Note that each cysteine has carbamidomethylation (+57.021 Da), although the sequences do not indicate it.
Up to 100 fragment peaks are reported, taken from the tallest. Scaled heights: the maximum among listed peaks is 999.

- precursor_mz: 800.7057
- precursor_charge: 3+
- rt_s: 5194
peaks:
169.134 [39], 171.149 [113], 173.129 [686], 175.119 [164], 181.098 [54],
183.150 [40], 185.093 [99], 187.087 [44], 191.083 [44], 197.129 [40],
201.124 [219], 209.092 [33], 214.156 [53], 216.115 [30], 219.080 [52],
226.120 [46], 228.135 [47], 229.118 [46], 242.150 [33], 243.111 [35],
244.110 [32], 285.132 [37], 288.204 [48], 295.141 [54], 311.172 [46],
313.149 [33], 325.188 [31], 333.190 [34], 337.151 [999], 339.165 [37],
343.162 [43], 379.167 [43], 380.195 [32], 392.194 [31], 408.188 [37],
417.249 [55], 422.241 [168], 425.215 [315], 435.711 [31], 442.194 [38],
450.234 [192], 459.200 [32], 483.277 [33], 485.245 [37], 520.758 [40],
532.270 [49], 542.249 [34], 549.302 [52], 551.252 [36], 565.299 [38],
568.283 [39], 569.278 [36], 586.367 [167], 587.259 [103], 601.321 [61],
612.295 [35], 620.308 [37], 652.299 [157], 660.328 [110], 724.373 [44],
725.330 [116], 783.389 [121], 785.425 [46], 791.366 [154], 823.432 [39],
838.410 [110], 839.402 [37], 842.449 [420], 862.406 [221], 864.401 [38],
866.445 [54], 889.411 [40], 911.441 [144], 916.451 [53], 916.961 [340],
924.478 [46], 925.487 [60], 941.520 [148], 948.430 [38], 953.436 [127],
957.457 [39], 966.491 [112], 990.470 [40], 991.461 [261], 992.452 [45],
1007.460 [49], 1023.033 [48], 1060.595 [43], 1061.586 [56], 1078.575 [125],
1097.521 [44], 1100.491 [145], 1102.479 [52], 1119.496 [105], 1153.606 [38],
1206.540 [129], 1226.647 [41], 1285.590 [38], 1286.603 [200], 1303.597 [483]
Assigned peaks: 175.119 y1+ +R, 288.204 y2+ +L, 417.249 y3+ +E, 532.270 y4+ +D, 660.328 y5+ +Q, 791.366 y6+ +M, 862.406 y7+ +A, 991.461 y8+ +E, 1119.496 y9+ +Q, 1206.540 y10+ +S, 1303.597 y11+ +P, 652.299 y11++, 243.111 b3+ +QGG, 587.259 b6+ +ICA, 783.389 b8+ +PV, 911.441 b10+ +AG, 1097.521 b11+ +W, 1102.479 y9-NH3+, 551.252 y9-H2O++, 1285.590 y11-H2O+, 339.165 b4-NH3+, 228.135 internal GGI, 295.141 internal PSQ-H2O, 313.149 internal PSQ, 325.188 internal PVAG, 442.194 internal PSQE
Peptide matches:
* QGGICAPVAGWPSQEAMQDELR (confidence 99%)
PTMs: only the fixed ones
Elemental formula: C101H158N30O34S2
Monoisotopic mass: 2399.0998 Da
Intensity explained: 28%
Bonds covered: 15 of 21
Order not fixed by the main ion series: Q1-G3, I4-A6, P7-V8, A9-G10

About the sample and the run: This one is from Paracoccus denitrificans PD1222. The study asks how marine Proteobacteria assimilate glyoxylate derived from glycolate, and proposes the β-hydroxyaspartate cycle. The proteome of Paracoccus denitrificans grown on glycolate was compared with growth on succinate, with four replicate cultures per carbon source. The sample: strain: PD1222; material: cells; time: mid-exponential phase; extract: SDS lysate, tryptic peptides (SP3). Proteins were subjected to digestion with trypsin. The mass spectrometer used for acquisition was Q Exactive.